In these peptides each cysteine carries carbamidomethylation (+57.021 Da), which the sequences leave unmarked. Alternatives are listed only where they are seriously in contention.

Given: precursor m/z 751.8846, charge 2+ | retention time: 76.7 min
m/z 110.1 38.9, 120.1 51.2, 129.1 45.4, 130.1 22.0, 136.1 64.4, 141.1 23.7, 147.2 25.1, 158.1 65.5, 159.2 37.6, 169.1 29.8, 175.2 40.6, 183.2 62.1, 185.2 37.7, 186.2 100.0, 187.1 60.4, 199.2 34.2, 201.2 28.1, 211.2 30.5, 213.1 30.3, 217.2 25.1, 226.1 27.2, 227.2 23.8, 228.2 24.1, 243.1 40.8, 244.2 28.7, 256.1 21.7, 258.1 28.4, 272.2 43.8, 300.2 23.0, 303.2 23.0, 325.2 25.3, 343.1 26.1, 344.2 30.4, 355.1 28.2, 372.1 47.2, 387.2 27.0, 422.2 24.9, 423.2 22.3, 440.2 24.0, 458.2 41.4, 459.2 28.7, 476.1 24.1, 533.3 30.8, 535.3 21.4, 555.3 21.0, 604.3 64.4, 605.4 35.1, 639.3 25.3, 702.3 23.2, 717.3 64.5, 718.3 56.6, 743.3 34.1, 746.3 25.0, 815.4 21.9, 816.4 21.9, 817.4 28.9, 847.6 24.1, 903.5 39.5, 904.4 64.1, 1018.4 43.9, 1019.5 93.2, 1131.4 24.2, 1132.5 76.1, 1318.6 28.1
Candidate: NAGELDSVLANFPR (prob. 99%)
Calculated mass: 1501.7525 Da
Precursor error: +1.4 ppm
Backbone bonds with an ion: 10 of 13
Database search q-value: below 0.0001
Precursor neutral mass: 1501.755 Da
Annotation: 120.1 (immonium F) | 158.1 (a2) | 169.1 (b2-NH3) | 175.2 (y1) | 186.2 (b2) | 226.1 (b3-NH3) | 243.1 (b3) | 272.2 (y2) | 355.1 (b4-NH3) | 372.1 (b4) | 533.3 (y4) | 604.3 (y5) | 717.3 (y6) | 903.5 (y8) | 1018.4 (y9) | 1131.4 (y10)

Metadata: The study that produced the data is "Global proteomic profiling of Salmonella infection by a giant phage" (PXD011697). Biological source: Salmonella phage SPN3US. Experimental condition: material: cells; medium: M9CA medium with glucose. Protein cleavage by trypsin. The spectra were recorded on Orbitrap Fusion Lumos. Fragment masses are of low resolution, good to about 0.5 m/z.